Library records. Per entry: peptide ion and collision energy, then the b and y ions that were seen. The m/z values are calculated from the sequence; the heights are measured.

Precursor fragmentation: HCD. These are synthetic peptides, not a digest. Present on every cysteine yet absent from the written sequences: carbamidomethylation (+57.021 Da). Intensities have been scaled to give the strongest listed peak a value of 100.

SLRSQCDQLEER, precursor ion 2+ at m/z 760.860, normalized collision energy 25
-----
175.119	33 <y1>
201.123	5 <b2>
304.162	71 <y2>
357.224	9 <b3>
546.288	5 <y4>
674.347	95 <y5>
732.346	6 <b6>
789.374	10 <y6>
847.373	100 <b7>
949.404	5 <y7>
975.431	9 <b8>
1077.463	8 <y8>
1088.515	10 <b9>
1164.495	19 <y9>
1217.558	62 <b10>
1346.600	22 <b11>
-----

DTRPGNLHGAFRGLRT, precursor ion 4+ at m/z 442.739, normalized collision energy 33
-----
120.066	2 <y1>
217.082	2 <b2>
264.132	1 <b5 2+>
276.167	1 <y2>
293.172	1 <y8 3+>
321.154	2 <b6 2+>
338.858	31 <y9 3+>
373.183	7 <b3>
375.224	1 <y6 2+>
376.553	4 <y10 3+>
377.696	1 <b7 2+>
410.743	4 <y7 2+>
433.574	1 <y12 3+>
439.254	100 <y8 2+>
441.562	1 <b12 3+>
446.272	6 <y4>
465.925	11 <y13 3+>
474.736	2 <b9 2+>
507.783	63 <y9 2+>
510.254	2 <b10 2+>
517.959	5 <y14 3+>
527.257	9 <b5>
551.641	4 <y15 3+>
564.325	5 <y10 2+>
621.347	3 <y11 2+>
641.300	32 <b6>
649.857	4 <y12 2+>
698.384	2 <y13 2+>
754.384	15 <b7>
-----

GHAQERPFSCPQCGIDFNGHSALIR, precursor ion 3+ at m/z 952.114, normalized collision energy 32
-----
175.119	48 <y1>
195.088	100 <b2>
266.125	42 <b3>
288.203	10 <y2>
394.183	7 <b4>
401.287	10 <y3>
472.324	13 <y4>
507.778	11 <y9 2+>
523.226	9 <b5>
559.356	32 <y5>
565.291	17 <y10 2+>
585.759	34 <b10 2+>
679.327	27 <b6>
696.415	20 <y6>
698.315	25 <b12 2+>
753.437	36 <y7>
778.330	17 <b13 2+>
806.841	22 <b14 2+>
842.915	21 <y15 2+>
863.383	13 <b15 2+>
867.480	36 <y8>
920.896	11 <b16 2+>
923.448	19 <b8>
1010.480	10 <b9>
1014.548	74 <y9>
1129.575	80 <y10>
1170.511	44 <b10>
1242.659	19 <y11>
1299.680	43 <y12>
1330.626	26 <y23 2+>
1395.622	10 <b12>
1459.711	28 <y13>
-----

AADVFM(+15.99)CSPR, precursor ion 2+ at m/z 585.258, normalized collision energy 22
-----
143.081	15 <b2>
175.119	2 <y1>
258.108	49 <b3>
272.172	20 <y2>
333.639	1 <y5 2+>
357.177	33 <b4>
359.204	13 <y3>
407.173	20 <y6 2+>
456.707	14 <y7 2+>
504.245	10 <b5>
514.220	38 <y8 2+>
519.234	26 <y4>
549.739	12 <y9 2+>
651.281	8 <b6>
666.270	39 <y5>
813.338	100 <y6>
898.343	4 <b8>
912.407	15 <y7>
995.396	1 <b9>
1027.434	20 <y8>
1098.471	1 <y9>
-----

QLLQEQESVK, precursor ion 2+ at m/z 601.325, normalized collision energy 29
-----
147.113	29 <y1>
242.150	60 <b2>
246.181	8 <y2>
333.213	26 <y3>
355.234	27 <b3>
424.211	10 <y7 2+>
462.256	18 <y4>
480.753	17 <y8 2+>
483.293	2 <b4>
537.295	3 <y9 2+>
590.314	32 <y5>
719.357	82 <y6>
847.416	74 <y7>
960.500	100 <y8>
1073.584	8 <y9>
-----

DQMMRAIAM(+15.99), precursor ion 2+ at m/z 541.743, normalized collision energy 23
-----
166.053	65 <y1>
237.090	100 <y2>
244.093	73 <b2>
331.641	1 <b5 2+>
350.174	6 <y3>
367.160	3 <b6 2+>
375.133	15 <b3>
420.200	4 <y7 2+>
421.212	4 <y4>
423.702	2 <b7 2+>
459.220	4 <b8 2+>
484.230	2 <y8 2+>
506.174	3 <b4>
577.313	19 <y5>
662.275	7 <b5>
708.353	46 <y6>
733.312	11 <b6>
839.394	95 <y7>
846.396	97 <b7>
917.433	67 <b8>
-----

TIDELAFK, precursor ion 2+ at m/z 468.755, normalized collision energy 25
-----
147.113	1 <y1>
215.139	21 <b2>
294.181	4 <y2>
330.166	2 <b3>
365.218	3 <y3>
418.232	2 <y7 2+>
459.209	1 <b4>
478.302	3 <y4>
572.293	1 <b5>
607.345	5 <y5>
643.330	1 <b6>
722.372	100 <y6>
790.398	1 <b7>
835.456	6 <y7>
-----

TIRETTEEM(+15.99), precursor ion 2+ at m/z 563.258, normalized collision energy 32
-----
166.053	100 <y1>
215.139	7 <b2>
295.096	12 <y2>
371.240	6 <b3>
500.283	4 <b4>
601.330	11 <b5>
702.378	20 <b6>
831.421	72 <b7>
911.378	7 <y7>
960.463	57 <b8>
-----

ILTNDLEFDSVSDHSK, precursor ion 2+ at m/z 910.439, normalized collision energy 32
-----
147.113	5 <y1>
227.175	56 <b2>
234.145	14 <y2>
328.223	15 <b3>
371.204	55 <y3>
442.266	3 <b4>
486.231	16 <y4>
557.293	21 <b5>
573.263	61 <y5>
632.296	3 <y11 2+>
672.331	15 <y6>
689.810	3 <y12 2+>
746.831	7 <y13 2+>
759.363	54 <y7>
797.355	17 <y14 2+>
853.897	2 <y15 2+>
874.390	50 <y8>
1021.458	100 <y9>
1150.501	83 <y10>
1263.585	45 <y11>
1378.612	28 <y12>
1492.655	21 <y13>
1593.703	34 <y14>
1706.787	2 <y15>
-----

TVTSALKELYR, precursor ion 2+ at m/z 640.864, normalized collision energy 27
-----
175.119	5 <y1>
201.123	27 <b2>
302.171	7 <b3>
338.182	3 <y2>
389.203	1 <b4>
446.766	4 <y7 2+>
451.266	8 <y3>
460.240	5 <b5>
490.282	16 <y8 2+>
540.806	100 <y9 2+>
573.324	3 <b6>
580.309	17 <y4>
590.340	12 <y10 2+>
708.404	23 <y5>
821.488	22 <y6>
830.462	4 <b8>
892.525	17 <y7>
943.546	3 <b9>
979.557	24 <y8>
1080.605	58 <y9>
1106.609	2 <b10>
-----

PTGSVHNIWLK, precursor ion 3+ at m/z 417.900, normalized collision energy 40
-----
147.113	100 <y1>
199.108	23 <b2>
256.129	7 <b3>
260.197	41 <y2>
290.148	34 <b6 2+>
343.161	17 <b4>
347.169	51 <b7 2+>
405.735	12 <y6 2+>
442.230	10 <b5>
446.276	22 <y3>
559.360	5 <y4>
673.403	11 <y5>
693.331	10 <b7>
810.462	8 <y6>
-----

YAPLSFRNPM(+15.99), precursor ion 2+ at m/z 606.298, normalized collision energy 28
-----
166.053	1 <y1>
235.108	11 <b2>
263.106	15 <y2>
332.160	5 <b3>
377.149	1 <y3>
384.179	2 <y6 2+>
440.721	2 <y7 2+>
445.245	1 <b4>
489.247	100 <y8 2+>
524.766	5 <y9 2+>
532.277	1 <b5>
533.250	5 <y4>
680.318	14 <y5>
767.350	77 <y6>
835.446	2 <b7>
880.435	20 <y7>
949.489	3 <b8>
977.487	23 <y8>
1048.524	1 <y9>
-----

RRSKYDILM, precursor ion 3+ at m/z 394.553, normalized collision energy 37
-----
150.058	19 <y1>
157.108	1 <b2 2+>
200.624	1 <b3 2+>
263.142	1 <y2>
264.672	1 <b4 2+>
313.210	1 <b2>
346.204	2 <b5 2+>
400.242	2 <b3>
403.717	100 <b6 2+>
460.259	12 <b7 2+>
516.801	2 <b8 2+>
528.336	1 <b4>
691.400	1 <b5>
806.427	2 <b6>
-----

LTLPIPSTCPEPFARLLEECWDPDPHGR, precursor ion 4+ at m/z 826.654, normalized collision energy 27
-----
175.119	4 <y1>
215.139	30 <b2>
232.140	7 <y2>
233.630	24 <y4 2+>
328.223	5 <b3>
339.670	63 <y6 2+>
369.199	3 <y3>
397.183	6 <y7 2+>
425.276	19 <b4>
466.252	76 <y4>
490.223	3 <y8 2+>
538.360	14 <b5>
570.238	2 <y9 2+>
581.279	3 <y5>
634.759	1 <y10 2+>
678.332	64 <y6>
698.999	4 <y17 3+>
774.364	8 <y19 3+>
793.359	11 <y7>
861.390	2 <y21 3+>
890.401	2 <y22 3+>
890.415	2 <y14 2+>
922.751	100 <y23 3+>
960.446	4 <y24 3+>
979.438	4 <y8>
983.523	2 <b9>
992.797	12 <y25 3+>
999.468	3 <y16 2+>
1047.994	13 <y17 2+>
1161.042	20 <y19 2+>
1241.057	3 <y20 2+>
1291.581	2 <y21 2+>
1335.097	2 <y22 2+>
-----